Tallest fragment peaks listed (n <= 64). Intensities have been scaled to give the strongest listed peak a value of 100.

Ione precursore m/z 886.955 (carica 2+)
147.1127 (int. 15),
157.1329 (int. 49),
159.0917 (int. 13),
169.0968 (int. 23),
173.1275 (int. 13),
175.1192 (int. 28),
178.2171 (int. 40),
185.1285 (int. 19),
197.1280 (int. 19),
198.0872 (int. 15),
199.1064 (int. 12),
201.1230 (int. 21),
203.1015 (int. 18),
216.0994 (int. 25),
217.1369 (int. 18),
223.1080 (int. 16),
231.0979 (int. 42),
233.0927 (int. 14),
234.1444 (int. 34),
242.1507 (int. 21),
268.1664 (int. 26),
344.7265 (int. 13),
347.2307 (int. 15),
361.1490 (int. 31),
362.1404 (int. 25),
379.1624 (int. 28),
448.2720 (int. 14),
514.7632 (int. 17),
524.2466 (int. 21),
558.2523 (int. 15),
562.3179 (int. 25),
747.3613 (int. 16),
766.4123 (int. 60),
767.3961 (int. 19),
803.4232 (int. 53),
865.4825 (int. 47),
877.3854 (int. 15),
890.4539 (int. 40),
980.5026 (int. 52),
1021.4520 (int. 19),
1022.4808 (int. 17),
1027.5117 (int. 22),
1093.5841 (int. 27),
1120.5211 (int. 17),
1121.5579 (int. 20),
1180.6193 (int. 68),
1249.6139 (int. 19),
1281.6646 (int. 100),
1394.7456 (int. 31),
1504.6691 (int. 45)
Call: YSQLTSLDVGFNTISK 0.99
Theoretical neutral mass: 1771.8992 Da
Explained intensity: 51%
Bond coverage: 12 of 15
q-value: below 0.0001
Source protein: Toll-like receptor 3 (TLR3, O15455)
Protein positions: 74-89
Organism: Homo sapiens
Ion assignments: 1281.66 -> y(12), 1180.62 -> y(11), 766.41 -> y(7), 980.50 -> y(9), 865.48 -> y(8), 234.14 -> y(2), 361.15 -> b(3)-H2O, 1394.75 -> y(13), 379.16 -> b(3), 1093.58 -> y(10), 362.14 -> b(3)-NH3, 216.10 -> internal SQ, 562.32 -> y(5), 201.12 -> internal SL, 242.15 -> internal QL, 223.11 -> a(2), 198.09 -> internal SQ-H2O, 347.23 -> y(3), 147.11 -> y(1), 233.09 -> b(2)-H2O, 448.27 -> y(4), 173.13 -> internal SL-CO

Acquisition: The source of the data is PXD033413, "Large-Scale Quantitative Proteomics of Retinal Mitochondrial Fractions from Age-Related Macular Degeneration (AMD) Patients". The sample comes from Homo sapiens. Conditions of this sample: material: retinal pigment epithelium, organelle-enriched fraction; clinical group: early AMD (Minnesota Grading System stage 2). Enzyme: trypsin. The instrument in this experiment was Orbitrap Fusion Lumos.